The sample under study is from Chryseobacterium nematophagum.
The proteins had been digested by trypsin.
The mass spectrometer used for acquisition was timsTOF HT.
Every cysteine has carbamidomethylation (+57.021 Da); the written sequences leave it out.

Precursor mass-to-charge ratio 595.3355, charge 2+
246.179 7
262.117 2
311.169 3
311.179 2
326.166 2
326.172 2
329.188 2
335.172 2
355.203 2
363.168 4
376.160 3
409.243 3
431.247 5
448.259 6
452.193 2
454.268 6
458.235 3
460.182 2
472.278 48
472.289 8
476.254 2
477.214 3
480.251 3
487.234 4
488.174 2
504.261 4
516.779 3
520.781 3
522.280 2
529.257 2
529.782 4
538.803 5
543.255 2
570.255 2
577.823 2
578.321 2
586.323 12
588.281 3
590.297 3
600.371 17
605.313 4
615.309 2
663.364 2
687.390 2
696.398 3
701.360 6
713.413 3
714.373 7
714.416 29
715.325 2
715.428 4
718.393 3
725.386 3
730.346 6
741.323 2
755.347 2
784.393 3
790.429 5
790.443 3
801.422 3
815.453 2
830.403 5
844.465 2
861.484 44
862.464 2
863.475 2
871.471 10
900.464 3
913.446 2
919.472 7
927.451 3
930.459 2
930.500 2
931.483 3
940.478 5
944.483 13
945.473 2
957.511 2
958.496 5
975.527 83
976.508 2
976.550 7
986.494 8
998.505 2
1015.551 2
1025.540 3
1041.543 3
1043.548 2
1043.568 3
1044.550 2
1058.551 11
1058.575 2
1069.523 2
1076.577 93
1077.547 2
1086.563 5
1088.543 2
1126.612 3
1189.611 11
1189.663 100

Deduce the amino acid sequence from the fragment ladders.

In neutral form, the 2+ precursor at m/z 595.3355 has a mass of 1188.656 Da.

The y-ion series, read from the C-terminus, with a start of 19.018 (water plus a proton):
y2 246.179: +227.161 = a mass that would fit K + V
y4 472.278: +226.099 = a mass that would fit E + P
y5 600.371: +128.093 = K
y6 714.416: +114.045 = N
y7 861.484: +147.068 = F
y8 975.527: +114.043 = N
y9 1076.577: +101.050 = T
Remainder from the last y ion to MH+: 113.09 = L/I

b series read N-terminus first; origin at a proton (1.007):
b ion 329.188: +328.181 = unidentified residues
b ion 476.254: +147.066 = F
b ion 590.297: +114.043 = N
b ion 718.393: +128.096 = K
b ion 815.453: +97.060 = P
b ion 944.483: +129.030 = E
b ion 1043.548: +99.065 = V
Interval from the last b ion to the full peptide (MH+ less H2O): 128.11 = K

This spectrum was matched to ITNFNKPEVK, which has a computed mass of 1188.650 Da. The masses do not tell L from I, so that choice is not read from the ladders.

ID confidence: almost certain
Peak assignments: precursor (1189.663) | y9 (1076.577) | y8 (975.527) | y4 (472.278) | y7 (861.484) | y6 (714.416) | y5 (600.371) | b8 (944.483) | precursor-H2O++ (586.323) | y9-H2O (1058.551) | y2 (246.179) | a4 (448.259) | y4-H2O (454.268) | b6-NH3 (701.360) | y7++ (431.247) | y8-NH3 (958.496) | y9-H2O++ (529.782) | internal TNF (363.168) | internal NFNK (504.261) | b9-H2O (1025.540) | internal TNFN (477.214) | internal NFN (376.160) | y6-H2O (696.398) | b3-H2O (311.169) | b8-NH3 (927.451) | b6 (718.393) | b5 (590.297) | b4-H2O (458.235) | b9++ (522.280) | y8-H2O (957.511) | b4 (476.254) | b9 isotope (1044.550) | y7-NH3 (844.465) | b9 (1043.548) | internal NF (262.117) | internal PEV (326.172) | b7 (815.453) | b3 (329.188)